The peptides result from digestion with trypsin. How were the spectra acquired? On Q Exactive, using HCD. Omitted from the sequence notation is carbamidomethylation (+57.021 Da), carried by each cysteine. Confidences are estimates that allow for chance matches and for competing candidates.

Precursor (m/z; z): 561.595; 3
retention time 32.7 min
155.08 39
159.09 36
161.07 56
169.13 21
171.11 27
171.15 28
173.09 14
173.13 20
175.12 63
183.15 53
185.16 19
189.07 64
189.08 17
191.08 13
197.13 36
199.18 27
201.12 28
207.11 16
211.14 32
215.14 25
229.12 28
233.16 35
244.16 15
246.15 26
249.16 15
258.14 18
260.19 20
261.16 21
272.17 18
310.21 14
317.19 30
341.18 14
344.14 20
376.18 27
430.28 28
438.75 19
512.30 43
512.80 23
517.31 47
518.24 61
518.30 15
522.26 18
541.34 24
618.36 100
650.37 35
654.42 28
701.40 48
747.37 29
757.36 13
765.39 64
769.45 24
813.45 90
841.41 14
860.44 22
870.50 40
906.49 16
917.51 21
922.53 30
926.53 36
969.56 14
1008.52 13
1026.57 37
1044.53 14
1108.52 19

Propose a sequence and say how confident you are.
1) GMESGIDDIM[Oxidation]TSLAAR (99%)

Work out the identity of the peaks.
175.12 [y1], 246.15 [y2], 317.19 [y3], 430.28 [y4], 517.31 [y5], 618.36 [y6], 765.39 [y7], 1108.52 [y10], 189.07 [b2], 701.40 [y7-CH4SO], 747.37 [y7-H2O], 1044.53 [y10-CH4SO], 161.07 [a2], 258.14 [internal SGI], 344.14 [internal IDD]

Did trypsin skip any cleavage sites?
The peptide contains none.